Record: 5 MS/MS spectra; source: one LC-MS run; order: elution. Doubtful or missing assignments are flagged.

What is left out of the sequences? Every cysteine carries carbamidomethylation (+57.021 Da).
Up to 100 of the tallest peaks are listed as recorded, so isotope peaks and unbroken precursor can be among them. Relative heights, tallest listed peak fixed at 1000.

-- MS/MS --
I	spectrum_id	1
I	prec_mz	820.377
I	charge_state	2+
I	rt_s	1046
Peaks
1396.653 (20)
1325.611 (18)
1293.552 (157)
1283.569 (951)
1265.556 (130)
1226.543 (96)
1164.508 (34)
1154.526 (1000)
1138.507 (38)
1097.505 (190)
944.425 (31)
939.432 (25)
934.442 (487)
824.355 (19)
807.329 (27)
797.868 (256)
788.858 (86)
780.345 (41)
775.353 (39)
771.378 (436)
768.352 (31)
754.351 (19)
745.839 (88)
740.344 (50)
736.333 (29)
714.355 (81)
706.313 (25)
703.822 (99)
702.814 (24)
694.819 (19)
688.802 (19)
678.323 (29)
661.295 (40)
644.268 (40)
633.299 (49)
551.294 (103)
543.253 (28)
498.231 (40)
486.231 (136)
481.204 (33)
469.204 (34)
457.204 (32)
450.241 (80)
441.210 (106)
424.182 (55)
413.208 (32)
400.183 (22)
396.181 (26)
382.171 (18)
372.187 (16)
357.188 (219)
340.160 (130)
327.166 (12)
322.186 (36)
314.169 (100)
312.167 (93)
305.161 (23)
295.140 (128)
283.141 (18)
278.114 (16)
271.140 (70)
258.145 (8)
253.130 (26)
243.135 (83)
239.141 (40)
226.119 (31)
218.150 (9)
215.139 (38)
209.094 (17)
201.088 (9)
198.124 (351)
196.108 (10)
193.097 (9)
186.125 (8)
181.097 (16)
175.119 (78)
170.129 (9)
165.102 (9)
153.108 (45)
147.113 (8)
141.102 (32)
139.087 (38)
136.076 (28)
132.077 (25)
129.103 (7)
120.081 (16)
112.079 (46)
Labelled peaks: y1 +R = 175.119 | y2 +F = 322.186 | y5 +TGA = 551.294 | y6 +Y = 714.355 | y7 +G = 771.378 | y8 +Y = 934.442 | y9 +Y = 1097.505 | y10 +G = 1154.526 | y11 +E = 1283.569 | b3 +NNK = 357.188 | b4 +E = 486.231 | b5 +G = 543.253 | b6 +Y = 706.313 | y2-NH3 = 305.161 | y7-NH3 = 754.351 | y11-H2O = 1265.556 | b3-NH3 = 340.160 | b4-NH3 = 469.204 | a6 = 678.323 | int. KE = 258.145 | int. NKE = 372.187 | Imm-F = 120.081 | Imm-Y = 136.076
Sequence: NNKEGYYGYTGAFR
Match probability: 0.99
Monoisotopic mass: 1638.7427 Da
Cleavages seen: 9 of 13
Cleavage: one end was not made by the enzyme

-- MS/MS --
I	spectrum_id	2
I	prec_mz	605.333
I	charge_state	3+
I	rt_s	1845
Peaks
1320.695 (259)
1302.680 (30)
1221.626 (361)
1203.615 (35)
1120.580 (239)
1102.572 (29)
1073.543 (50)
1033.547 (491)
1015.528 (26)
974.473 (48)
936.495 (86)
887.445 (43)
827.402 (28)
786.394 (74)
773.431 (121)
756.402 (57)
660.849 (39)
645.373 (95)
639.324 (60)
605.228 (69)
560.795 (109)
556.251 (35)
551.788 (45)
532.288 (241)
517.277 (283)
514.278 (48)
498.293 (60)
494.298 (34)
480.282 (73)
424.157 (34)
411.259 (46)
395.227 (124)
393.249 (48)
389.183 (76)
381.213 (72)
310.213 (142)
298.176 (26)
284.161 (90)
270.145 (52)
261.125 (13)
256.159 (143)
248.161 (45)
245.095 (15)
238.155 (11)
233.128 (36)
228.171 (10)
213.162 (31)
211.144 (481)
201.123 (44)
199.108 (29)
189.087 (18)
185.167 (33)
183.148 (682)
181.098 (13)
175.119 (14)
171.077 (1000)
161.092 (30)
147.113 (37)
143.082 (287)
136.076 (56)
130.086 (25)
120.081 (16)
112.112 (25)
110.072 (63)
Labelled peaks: y1 +K = 147.113 | y2 +T = 248.161 | y3 +F = 395.227 | y4 +H = 532.288 | y5 +I = 645.373 | y6 +Q = 773.431 | y7 +Y = 936.495 | y8 +P = 1033.547 | y8 2+ = 517.277 | y9 +S = 1120.580 | y9 2+ = 560.795 | y10 +T = 1221.626 | y11 +V = 1320.695 | y11 2+ = 660.849 | b2 +[Delta:H(2)C(2)]-SG = 171.077 | b3 +I = 284.161 | b4 +P = 381.213 | b5 +I = 494.298 | y1-NH3 = 130.086 | y4-H2O = 514.278 | y6-NH3 = 756.402 | y8-H2O = 1015.528 | y9-H2O = 1102.572 | y9-H2O 2+ = 551.788 | y10-H2O = 1203.615 | y11-H2O = 1302.680 | a2 = 143.082 | int. TS-CO = 161.092 | int. IP-CO = 183.148 | int. TS = 189.087 | int. VT = 201.123 | int. IP = 211.144 | int. PY-CO = 233.128 | int. PY = 261.125 | int. PIV = 310.213 | int. PYQ = 389.183 | int. PIVT = 411.259 | int. PIVTS = 498.293 | int. PYQIH = 639.324 | int. PYQIHF = 786.394 | Imm-H = 110.072 | Imm-F = 120.081 | Imm-Y = 136.076
Sequence: [Delta:H(2)C(2)]-SGIPIVTSPYQIHFTK
Match probability: 0.85
Alternative assignments: something unlisted (0.15)
Monoisotopic mass: 1812.9774 Da
Cleavages seen: 14 of 15

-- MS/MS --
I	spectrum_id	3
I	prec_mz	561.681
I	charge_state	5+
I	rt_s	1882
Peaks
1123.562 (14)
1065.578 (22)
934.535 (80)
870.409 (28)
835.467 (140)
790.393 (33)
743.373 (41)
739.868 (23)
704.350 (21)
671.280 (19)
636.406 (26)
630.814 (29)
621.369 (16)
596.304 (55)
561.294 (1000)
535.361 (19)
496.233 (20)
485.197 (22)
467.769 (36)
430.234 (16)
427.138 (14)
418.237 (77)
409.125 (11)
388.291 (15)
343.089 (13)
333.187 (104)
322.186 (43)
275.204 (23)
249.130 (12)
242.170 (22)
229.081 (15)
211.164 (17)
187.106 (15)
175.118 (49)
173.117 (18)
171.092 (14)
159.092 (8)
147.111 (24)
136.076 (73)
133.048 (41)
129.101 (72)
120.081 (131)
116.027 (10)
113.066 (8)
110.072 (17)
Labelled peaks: y1 +K = 147.111 | y2 +K = 275.204 | y3 +L = 388.291 | y4 +F = 535.361 | y5 +T = 636.406 | y9 = 1123.562 | y10 2+ +H = 630.814 | y11 2+ +F = 704.350 | y12 2+ +A = 739.868 | y13 2+ +T = 790.393 | y14 2+ +C = 870.409 | b5 = 621.369 | b7 +VD = 835.467 | b7 2+ = 418.237 | b8 +V = 934.535 | b8 2+ = 467.769 | b9 +M = 1065.578 | y1-H2O = 129.101 | Imm-H = 110.072 | Imm-F = 120.081
Sequence: [Delta:H(2)C(2)]-LVRPEVDVMCTAFHDNEETFLKK
Match probability: 0.60
Alternative assignments: something unlisted (0.40)

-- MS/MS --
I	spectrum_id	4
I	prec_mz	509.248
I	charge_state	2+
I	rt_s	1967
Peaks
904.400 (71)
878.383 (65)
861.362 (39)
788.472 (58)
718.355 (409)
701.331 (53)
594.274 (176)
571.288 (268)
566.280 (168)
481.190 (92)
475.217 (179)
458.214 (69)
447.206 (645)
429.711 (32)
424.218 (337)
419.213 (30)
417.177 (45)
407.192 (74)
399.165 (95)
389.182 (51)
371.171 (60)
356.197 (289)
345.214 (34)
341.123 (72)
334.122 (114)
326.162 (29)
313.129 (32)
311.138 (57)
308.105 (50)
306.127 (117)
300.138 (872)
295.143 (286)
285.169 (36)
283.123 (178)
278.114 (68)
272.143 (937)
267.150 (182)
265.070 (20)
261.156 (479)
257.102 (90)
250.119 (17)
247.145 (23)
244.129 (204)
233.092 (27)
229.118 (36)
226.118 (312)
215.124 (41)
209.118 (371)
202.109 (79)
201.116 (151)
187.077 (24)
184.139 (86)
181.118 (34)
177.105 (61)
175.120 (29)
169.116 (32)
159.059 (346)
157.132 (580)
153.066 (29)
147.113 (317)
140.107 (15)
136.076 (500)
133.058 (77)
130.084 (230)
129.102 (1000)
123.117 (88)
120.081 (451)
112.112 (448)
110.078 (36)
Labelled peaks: y1 +K = 147.113 | y2 +N = 261.156 | y3 +Y = 424.218 | y4 +F = 571.288 | y5 +F = 718.355 | y6 +C = 878.383 | b1 +[Delta:H(2)C(2)]-L = 140.107 | b2 +C = 300.138 | b3 +F = 447.206 | b4 +F = 594.274 | y1-H2O = 129.102 | y1-NH3 = 130.084 | y2-NH3 = 244.129 | y3-NH3 = 407.192 | y5-NH3 = 701.331 | y6-NH3 = 861.362 | a1 = 112.112 | a2 = 272.143 | a3 = 419.213 | a4 = 566.280 | int. YN-CO = 250.119 | int. FF-CO = 267.150 | int. YN = 278.114 | int. FF = 295.143 | int. CF = 308.105 | int. FY = 311.138 | Imm-F = 120.081 | Imm-Y = 136.076
Sequence: [Delta:H(2)C(2)]-LCFFYNK
Match probability: 0.90
Monoisotopic mass: 1016.4790 Da
Cleavages seen: 6 of 6

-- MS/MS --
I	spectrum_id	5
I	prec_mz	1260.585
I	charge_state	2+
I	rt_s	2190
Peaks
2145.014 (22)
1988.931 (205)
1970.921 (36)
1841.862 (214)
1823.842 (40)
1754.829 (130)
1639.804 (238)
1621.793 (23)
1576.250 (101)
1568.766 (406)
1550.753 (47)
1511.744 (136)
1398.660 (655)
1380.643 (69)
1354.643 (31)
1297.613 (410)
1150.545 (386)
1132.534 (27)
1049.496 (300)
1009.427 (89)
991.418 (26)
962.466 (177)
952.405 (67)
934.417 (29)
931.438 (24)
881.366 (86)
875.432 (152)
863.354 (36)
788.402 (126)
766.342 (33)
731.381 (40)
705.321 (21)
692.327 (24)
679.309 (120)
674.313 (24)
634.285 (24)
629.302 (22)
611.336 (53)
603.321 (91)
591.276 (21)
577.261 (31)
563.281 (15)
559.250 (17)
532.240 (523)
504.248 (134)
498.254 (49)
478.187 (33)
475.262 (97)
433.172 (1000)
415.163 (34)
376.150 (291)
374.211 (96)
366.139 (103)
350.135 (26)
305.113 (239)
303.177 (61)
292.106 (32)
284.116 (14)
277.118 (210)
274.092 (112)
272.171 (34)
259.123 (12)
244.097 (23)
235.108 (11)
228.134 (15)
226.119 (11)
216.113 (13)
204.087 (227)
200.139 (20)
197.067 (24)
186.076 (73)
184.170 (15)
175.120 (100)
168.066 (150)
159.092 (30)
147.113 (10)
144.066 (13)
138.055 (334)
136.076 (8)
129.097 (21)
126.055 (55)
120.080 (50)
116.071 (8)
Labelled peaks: y1 +R = 175.120 | y2 +Q = 303.177 | y3 +A = 374.211 | y4 +T = 475.262 | y5 +Q = 603.321 | y6 +Q = 731.381 | y7 +G = 788.402 | y8 +S = 875.432 | y9 +S = 962.466 | y10 +S = 1049.496 | y11 +T = 1150.545 | y12 +F = 1297.613 | y13 +T = 1398.660 | y14 +L = 1511.744 | y15 +G = 1568.766 | y16 +A = 1639.804 | y17 +D = 1754.829 | y18 +S = 1841.862 | y19 +F = 1988.931 | y21 +GV = 2145.014 | b2 +[Delta:H(2)C(2)]-DY = 305.113 | b3 +A = 376.150 | b4 +G = 433.172 | b5 +V = 532.240 | b6 +F = 679.309 | b7 +S = 766.342 | b8 +D = 881.366 | b9 +A = 952.405 | b10 +G = 1009.427 | y11-H2O = 1132.534 | y13-H2O = 1380.643 | y15-H2O = 1550.753 | y16-H2O = 1621.793 | y18-H2O = 1823.842 | y19-H2O = 1970.921 | b4-H2O = 415.163 | b8-H2O = 863.354 | b10-H2O = 991.418 | a2 = 277.118 | a5 = 504.248 | int. AGV = 228.134 | int. YA = 235.108 | int. FSD = 350.135 | Imm-F = 120.080 | Imm-Y = 136.076
Sequence: [Delta:H(2)C(2)]-DYAGVFSDAGLTFTSSSGQQTAQR
Match probability: 0.90
Monoisotopic mass: 2519.1565 Da
Cleavages seen: 22 of 23

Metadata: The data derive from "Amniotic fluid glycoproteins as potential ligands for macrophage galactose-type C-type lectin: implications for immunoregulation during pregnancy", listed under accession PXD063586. Sample: Homo sapiens. The study tests whether human amniotic fluid glycoproteins bind the macrophage galactose-type C-type lectin (MGL, CLEC10A), a possible immunoregulatory route during pregnancy. Amniotic fluid proteins were isolated by MGL pull-down and by the GalNAc-binding lectins WFL and VVL, and identified by LC-MS/MS. MGL-isolated proteins were also separated by gel into fractions. Sample details: material: amniotic fluid. The sample was digested using trypsin. Tandem mass spectra were obtained on Orbitrap Exploris 480.